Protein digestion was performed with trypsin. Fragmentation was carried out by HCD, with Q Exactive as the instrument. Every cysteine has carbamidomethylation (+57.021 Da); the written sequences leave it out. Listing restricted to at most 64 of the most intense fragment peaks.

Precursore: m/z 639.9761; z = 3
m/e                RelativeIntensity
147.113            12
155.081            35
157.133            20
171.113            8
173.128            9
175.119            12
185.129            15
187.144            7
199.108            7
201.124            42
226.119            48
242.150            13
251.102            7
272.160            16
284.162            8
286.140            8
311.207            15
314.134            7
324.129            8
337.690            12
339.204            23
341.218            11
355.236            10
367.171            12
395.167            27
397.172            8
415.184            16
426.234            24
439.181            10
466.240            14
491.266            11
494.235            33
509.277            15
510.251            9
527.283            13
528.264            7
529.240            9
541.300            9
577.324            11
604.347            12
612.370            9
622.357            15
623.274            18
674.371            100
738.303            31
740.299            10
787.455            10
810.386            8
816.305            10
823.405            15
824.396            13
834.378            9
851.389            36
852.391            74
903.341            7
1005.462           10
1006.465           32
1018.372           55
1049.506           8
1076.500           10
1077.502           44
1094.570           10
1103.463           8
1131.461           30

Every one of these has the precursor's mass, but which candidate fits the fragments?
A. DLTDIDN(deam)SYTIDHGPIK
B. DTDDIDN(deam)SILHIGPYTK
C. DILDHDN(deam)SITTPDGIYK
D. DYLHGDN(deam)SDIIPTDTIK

Best fit: D

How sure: strong
Peak assignments: 674.371 y6, 1018.372 b9, 1131.461 b10, 415.184 internal PTDT, 147.113 y1, 337.690 y6++, 577.324 y5, 787.455 y7, 529.240 b4, 1103.463 a10, 251.102 a2, 314.134 internal PTD, 903.341 b8, 528.264 internal PTDTI